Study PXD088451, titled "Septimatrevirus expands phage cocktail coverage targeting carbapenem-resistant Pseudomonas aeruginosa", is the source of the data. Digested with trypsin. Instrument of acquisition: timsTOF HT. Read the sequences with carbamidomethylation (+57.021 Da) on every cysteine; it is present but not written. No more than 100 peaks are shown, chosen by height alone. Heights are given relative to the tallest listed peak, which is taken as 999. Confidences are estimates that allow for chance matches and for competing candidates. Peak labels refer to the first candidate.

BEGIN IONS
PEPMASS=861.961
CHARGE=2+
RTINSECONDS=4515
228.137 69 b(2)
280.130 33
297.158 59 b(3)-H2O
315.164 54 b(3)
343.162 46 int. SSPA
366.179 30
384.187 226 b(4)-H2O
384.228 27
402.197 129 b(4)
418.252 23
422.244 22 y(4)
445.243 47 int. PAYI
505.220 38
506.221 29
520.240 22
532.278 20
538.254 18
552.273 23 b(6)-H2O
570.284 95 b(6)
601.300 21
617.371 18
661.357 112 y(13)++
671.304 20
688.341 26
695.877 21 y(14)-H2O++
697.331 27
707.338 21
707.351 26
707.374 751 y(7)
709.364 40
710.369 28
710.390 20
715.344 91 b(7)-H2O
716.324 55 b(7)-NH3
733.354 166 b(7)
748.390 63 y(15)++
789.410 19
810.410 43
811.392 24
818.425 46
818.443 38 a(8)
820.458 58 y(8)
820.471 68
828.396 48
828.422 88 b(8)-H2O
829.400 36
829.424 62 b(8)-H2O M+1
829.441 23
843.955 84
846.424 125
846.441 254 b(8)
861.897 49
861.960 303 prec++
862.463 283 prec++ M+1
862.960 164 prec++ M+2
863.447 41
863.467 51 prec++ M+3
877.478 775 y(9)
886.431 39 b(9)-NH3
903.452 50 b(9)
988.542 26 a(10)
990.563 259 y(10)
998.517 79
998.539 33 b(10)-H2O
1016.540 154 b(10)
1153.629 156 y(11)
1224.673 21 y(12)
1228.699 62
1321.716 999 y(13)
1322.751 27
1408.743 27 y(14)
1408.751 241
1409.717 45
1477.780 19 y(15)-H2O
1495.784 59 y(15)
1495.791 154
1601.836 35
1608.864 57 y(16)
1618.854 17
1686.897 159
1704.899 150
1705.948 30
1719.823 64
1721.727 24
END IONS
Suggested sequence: NLSSPAYIGLPTSGAFK
Confidence in the match: firm, 99%
Modified residues: none
Formula: C79H123N19O24
Share of listed intensity explained: 73%
Protein: Baseplate J family protein (A0AB39AI81)
Neutral mass: 1721.907 Da
Cleavage: one end was not made by the enzyme